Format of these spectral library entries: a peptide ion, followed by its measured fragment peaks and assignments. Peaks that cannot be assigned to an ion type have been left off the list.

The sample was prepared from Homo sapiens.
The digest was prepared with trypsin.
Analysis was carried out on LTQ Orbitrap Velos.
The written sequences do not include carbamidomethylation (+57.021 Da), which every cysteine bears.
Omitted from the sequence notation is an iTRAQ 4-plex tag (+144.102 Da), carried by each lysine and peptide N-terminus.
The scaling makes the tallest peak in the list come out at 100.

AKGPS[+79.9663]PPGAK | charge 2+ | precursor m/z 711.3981
145.108 -> I=19 [intact tag]
188.152 -> I=5 [a1]
216.147 -> I=4 [b1]
291.216 -> I=37 [y1]
323.172 -> I=3 [PPGA internal]
356.225 -> I=3 [b5-H3PO4^2+]
362.253 -> I=13 [y2]
404.750 -> I=4 [b6-H3PO4^2+]
419.275 -> I=19 [y3]
460.350 -> I=13 [a2]
481.789 -> I=3 [b8-H3PO4^2+]
488.346 -> I=26 [b2]
498.317 -> I=3 [y4-H2O]
516.328 -> I=79 [y4]
545.367 -> I=21 [b3]
554.841 -> I=8 [y9-H3PO4^2+]
613.381 -> I=100 [y5]
662.411 -> I=34 [parent-H3PO4^2+]
682.403 -> I=10 [y6-H3PO4]
779.453 -> I=5 [y7-H3PO4]
808.493 -> I=2 [b6-H3PO4]
836.478 -> I=3 [y8-H3PO4]
Confidence: secure, 99%

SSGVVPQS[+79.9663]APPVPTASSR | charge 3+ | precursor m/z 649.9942
145.108 -> I=22 [intact tag]
158.092 -> I=5 [y1-NH3]
175.119 -> I=24 [y1]
232.141 -> I=5 [b1]
294.181 -> I=12 [PPV internal]
309.664 -> I=15 [y6^2+]
376.195 -> I=13 [b3]
420.221 -> I=4 [y4]
447.269 -> I=16 [a4]
456.250 -> I=70 [y9^2+]
475.263 -> I=75 [b4]
521.266 -> I=6 [y5]
546.337 -> I=8 [a5]
574.333 -> I=100 [b5]
618.321 -> I=65 [y6]
717.388 -> I=7 [y7]
814.442 -> I=36 [y8]
911.496 -> I=29 [y9]
939.500 -> I=4 [b9-H3PO4]
Confidence: secure, 99%

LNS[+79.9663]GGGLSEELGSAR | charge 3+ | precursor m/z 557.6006
102.055 -> I=12 [Imm-E]
145.108 -> I=3 [intact tag]
175.119 -> I=19 [y1]
189.087 -> I=9 [SE-CO internal]
199.072 -> I=10 [SE-H2O internal]
217.082 -> I=17 [SE internal]
229.130 -> I=5 [y2-NH3]
241.082 -> I=6 [EE-H2O internal]
246.156 -> I=5 [y2]
258.194 -> I=3 [b1]
259.093 -> I=6 [EE internal]
316.161 -> I=3 [y3-NH3]
328.114 -> I=4 [SEE-H2O internal]
333.189 -> I=10 [y3]
346.124 -> I=7 [SEE internal]
372.233 -> I=7 [b2]
373.182 -> I=7 [y4-NH3]
390.210 -> I=100 [y4]
441.258 -> I=13 [b3-H3PO4]
486.268 -> I=3 [y5-NH3]
498.279 -> I=8 [b4-H3PO4]
503.294 -> I=56 [y5]
555.301 -> I=11 [b5-H3PO4]
612.323 -> I=53 [b6-H3PO4]
632.337 -> I=42 [y6]
653.279 -> I=9 [b5]
710.301 -> I=41 [b6]
725.411 -> I=15 [b7-H3PO4]
761.379 -> I=17 [y7]
795.388 -> I=6 [a7]
823.384 -> I=12 [b7]
830.398 -> I=3 [y8-H2O]
848.411 -> I=20 [y8]
892.405 -> I=9 [b8-H2O]
Confidence: secure, 99%